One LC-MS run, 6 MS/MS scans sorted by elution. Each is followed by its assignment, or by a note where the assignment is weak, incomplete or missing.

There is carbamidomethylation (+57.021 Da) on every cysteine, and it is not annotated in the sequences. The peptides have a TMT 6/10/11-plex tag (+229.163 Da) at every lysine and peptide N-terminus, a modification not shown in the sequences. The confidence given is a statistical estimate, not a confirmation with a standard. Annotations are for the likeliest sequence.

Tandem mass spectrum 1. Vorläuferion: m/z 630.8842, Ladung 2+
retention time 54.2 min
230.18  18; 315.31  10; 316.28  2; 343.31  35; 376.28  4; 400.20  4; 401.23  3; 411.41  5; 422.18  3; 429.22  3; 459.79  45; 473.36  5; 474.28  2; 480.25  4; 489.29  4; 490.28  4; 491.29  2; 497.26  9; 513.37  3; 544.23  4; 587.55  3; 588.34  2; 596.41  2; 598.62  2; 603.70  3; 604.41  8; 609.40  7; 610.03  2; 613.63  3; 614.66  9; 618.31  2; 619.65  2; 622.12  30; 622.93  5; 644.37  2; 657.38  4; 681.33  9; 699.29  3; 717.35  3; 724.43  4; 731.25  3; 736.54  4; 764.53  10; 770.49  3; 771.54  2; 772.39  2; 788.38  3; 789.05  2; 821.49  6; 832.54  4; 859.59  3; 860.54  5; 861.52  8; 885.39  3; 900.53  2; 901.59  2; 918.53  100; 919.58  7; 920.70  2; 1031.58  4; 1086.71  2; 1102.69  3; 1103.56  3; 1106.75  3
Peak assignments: 315.31 (a1) | 343.31 (b1) | 400.20 (y4) | 459.79 (y10++) | 480.25 (y5-NH3) | 497.26 (y5) | 596.41 (y6) | 622.12 (prec-H2O++) | 724.43 (y8) | 736.54 (a6) | 764.53 (b6) | 821.49 (y9) | 861.52 (b7) | 900.53 (y10-H2O) | 918.53 (y10) | 919.58 (y10 iso1) | 1086.71 (b10)
Peptide call: LPPGAVPPGAR
Conf.: very likely
Error: -1.1 ppm; Matched intensity: 61%; From protein: Proteasome inhibitor PI31 subunit (PSMF1, Q92530); Measured neutral mass: 1259.754 Da

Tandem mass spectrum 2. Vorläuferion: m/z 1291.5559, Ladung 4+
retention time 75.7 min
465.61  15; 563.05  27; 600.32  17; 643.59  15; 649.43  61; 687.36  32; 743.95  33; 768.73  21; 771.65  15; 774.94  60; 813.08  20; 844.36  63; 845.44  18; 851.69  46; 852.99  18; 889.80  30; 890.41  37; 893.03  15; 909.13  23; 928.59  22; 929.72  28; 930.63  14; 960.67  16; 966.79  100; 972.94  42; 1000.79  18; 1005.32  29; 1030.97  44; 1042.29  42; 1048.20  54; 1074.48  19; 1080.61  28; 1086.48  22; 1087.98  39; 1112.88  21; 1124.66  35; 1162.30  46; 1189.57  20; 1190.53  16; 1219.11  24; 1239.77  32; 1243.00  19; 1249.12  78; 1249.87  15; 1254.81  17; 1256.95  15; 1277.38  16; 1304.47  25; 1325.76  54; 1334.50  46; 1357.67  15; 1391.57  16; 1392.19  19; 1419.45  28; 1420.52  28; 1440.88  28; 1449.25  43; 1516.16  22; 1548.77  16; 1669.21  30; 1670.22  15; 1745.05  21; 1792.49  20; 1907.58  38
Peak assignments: 465.61 (y4++) | 600.32 (b4) | 743.95 (y7++) | 844.36 (b6) | 845.44 (b6 iso1) | 929.72 (y4) | 930.63 (y4 iso1) | 966.79 (y19+++) | 1000.79 (y5) | 1048.20 (y21+++) | 1074.48 (b8) | 1086.48 (y22+++) | 1124.66 (y23+++) | 1189.57 (b9) | 1190.53 (b9 iso1) | 1219.11 (y15++) | 1249.12 (b20++ or y26+++) | 1304.47 (b10) | 1325.76 (y28+++) | 1334.50 (y17++) | 1392.19 (y18++) | 1419.45 (b11) | 1420.52 (b11 iso1) | 1440.88 (y31+++ or y19-NH3++) | 1449.25 (y19++) | 1548.77 (b12) | 1792.49 (b14) | 1907.58 (b15)
Peptide call: LAADEDDDDDDEEDDDEDDDDDDFDDEEAEEKAPVKK
Conf.: near certain
Error: -0.1 ppm; Matched intensity: 48%; From protein: Nucleophosmin (NPM1, P06748); Measured neutral mass: 5162.194 Da

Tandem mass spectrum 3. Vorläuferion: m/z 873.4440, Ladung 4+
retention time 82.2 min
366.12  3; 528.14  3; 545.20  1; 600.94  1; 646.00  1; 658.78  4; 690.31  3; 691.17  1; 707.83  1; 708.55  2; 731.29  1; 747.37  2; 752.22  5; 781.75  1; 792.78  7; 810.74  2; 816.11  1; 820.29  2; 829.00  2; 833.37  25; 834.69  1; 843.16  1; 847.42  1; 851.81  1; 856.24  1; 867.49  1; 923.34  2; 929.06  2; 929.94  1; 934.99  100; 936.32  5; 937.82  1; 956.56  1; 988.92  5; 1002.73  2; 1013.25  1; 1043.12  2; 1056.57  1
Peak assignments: nothing assigned
Peptide call: no confident match
Measured neutral mass: 3489.747 Da

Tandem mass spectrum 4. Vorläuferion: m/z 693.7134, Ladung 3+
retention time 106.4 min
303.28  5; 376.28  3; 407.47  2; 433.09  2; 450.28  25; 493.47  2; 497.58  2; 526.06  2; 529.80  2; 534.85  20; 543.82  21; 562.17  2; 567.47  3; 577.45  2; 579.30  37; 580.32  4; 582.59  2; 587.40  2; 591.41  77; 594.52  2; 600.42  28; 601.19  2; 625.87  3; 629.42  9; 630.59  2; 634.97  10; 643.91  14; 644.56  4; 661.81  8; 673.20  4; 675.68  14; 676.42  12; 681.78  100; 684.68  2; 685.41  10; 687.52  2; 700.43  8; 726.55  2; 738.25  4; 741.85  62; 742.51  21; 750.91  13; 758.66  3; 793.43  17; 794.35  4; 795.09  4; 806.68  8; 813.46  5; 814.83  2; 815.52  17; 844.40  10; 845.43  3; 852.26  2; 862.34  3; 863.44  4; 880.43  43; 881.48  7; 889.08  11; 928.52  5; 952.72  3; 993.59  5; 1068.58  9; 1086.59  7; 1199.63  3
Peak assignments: 303.28 (y2) | 450.28 (y3) | 534.85 (b8-H2O++) | 543.82 (b8++) | 579.30 (y4) | 580.32 (y4 iso1) | 591.41 (b9-H2O++) | 600.42 (b9++) | 634.97 (b10-H2O++) | 643.91 (b10++) | 685.41 (b11-H2O++) | 700.43 (b4) | 741.85 (b12-H2O++) | 750.91 (b12++) | 793.43 (y6) | 794.35 (y6 iso1) | 813.46 (b5) | 815.52 (b13++) | 863.44 (y7-NH3) | 880.43 (y7) | 881.48 (y7 iso1) | 889.08 (b14++) | 928.52 (b6) | 993.59 (y8) | 1068.58 (b8-H2O) | 1086.59 (b8) | 1199.63 (b9)
Peptide call: QLTQIDGTLSTIEFQR
Conf.: near certain
Error: -1.3 ppm; Matched intensity: 65%; From protein: Charged multivesicular body protein 4c (CHMP4C, Q96CF2); Measured neutral mass: 2078.118 Da

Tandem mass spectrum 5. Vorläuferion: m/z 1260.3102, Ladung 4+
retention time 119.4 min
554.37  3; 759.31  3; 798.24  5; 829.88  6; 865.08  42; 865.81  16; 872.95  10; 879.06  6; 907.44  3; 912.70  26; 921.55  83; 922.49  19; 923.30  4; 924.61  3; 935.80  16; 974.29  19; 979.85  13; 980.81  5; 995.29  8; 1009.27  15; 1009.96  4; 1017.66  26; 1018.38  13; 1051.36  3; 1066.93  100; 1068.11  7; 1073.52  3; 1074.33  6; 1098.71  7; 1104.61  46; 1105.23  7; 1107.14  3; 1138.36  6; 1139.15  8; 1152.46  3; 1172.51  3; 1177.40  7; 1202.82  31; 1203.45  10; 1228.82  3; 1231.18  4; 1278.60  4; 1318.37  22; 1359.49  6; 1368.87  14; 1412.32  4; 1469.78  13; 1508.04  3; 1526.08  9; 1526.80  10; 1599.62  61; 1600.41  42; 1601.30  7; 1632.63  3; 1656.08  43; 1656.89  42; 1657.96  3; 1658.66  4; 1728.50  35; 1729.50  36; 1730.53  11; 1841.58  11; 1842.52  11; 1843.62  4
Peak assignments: 554.37 (y4) | 798.24 (y6) | 865.08 (y14++) | 921.55 (y15++) | 1009.27 (b14++) | 1051.36 (y17++) | 1073.52 (b15++) | 1138.36 (b16++) | 1152.46 (y19++) | 1202.82 (b17++ or y20++) | 1526.08 (b23++) | 1599.62 (b24++) | 1656.08 (b25++) | 1728.50 (y14) | 1729.50 (y14 iso1) | 1841.58 (y15) | 1842.52 (y15 iso1)
Peptide call: VPSISTETEEEEVKEEETETSDLFLPDDDDEDEDEYESR
Conf.: very likely
Error: -1.6 ppm; Matched intensity: 40%; From protein: RNA-binding protein 27 (RBM27, Q9P2N5); Measured neutral mass: 5037.212 Da

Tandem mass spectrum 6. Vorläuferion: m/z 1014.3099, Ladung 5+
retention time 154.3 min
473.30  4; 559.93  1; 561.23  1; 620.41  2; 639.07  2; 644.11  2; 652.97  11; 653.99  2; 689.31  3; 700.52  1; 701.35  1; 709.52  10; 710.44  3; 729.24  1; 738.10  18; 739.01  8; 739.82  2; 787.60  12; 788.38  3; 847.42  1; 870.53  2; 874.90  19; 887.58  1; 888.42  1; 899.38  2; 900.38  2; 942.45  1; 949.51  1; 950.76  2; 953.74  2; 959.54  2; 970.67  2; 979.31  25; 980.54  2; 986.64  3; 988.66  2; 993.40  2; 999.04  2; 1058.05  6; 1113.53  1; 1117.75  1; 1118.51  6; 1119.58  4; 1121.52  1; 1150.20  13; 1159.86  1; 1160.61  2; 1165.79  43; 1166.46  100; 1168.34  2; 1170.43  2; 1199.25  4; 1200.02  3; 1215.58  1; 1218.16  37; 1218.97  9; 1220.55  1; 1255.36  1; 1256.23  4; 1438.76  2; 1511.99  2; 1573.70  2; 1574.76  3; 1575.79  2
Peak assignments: 473.30 (y2) | 652.97 (b9++) | 689.31 (b4) | 709.52 (b10++) | 738.10 (b11++) | 787.60 (b12++) | 870.53 (b6-H2O) | 1118.51 (b8) | 1165.79 (y28+++)
Peptide call: EAMQQADDWLGVPQVITPEEIIHPDVDEHSVM(+15.99)TYLSQFPK
Conf.: very likely
Error: +0.9 ppm; Matched intensity: 26%; From protein: Filamin-B (FLNB, O75369); Measured neutral mass: 5066.513 Da

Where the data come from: The sample comes from Homo sapiens. The sample: fraction: 5. Proteolysis: trypsin. Measured on Orbitrap Fusion Lumos (CID). The fragment scans are low resolution (about ±0.5 m/z).